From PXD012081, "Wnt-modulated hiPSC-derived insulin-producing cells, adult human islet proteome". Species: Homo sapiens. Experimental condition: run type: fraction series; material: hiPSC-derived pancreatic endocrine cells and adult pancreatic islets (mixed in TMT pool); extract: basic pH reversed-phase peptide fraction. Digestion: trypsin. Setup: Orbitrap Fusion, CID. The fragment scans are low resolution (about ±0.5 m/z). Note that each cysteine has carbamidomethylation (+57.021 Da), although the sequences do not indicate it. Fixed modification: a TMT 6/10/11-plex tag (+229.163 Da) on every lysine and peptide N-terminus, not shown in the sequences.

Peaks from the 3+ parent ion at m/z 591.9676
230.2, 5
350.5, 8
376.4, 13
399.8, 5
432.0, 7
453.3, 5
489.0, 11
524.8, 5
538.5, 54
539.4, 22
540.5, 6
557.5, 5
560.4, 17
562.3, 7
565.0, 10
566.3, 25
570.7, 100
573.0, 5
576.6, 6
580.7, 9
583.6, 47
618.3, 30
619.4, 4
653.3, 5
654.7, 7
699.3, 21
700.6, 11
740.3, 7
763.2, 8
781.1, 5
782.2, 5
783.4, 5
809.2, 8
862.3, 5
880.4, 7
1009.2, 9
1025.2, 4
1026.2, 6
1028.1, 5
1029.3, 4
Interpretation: AM(+15.99)EGEVNVCYK, secure
Mods: oxidation on M2
Calculated monoisotopic mass: 1772.8843 Da
Precursor error: -1.9 ppm
Bond coverage: 7 of 10
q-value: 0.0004
Protein match: THO complex subunit 5 (THOC5, Q13769)
Protein's organism: Homo sapiens
Observed mass: 1772.881 Da
Annotated peaks:
mz,ion
376.4,y1
399.8,y4++
432.0,b6++
489.0,b7++
538.5,b8++
570.7,y7++
618.3,b9++
699.3,y3
763.2,b5
862.3,b6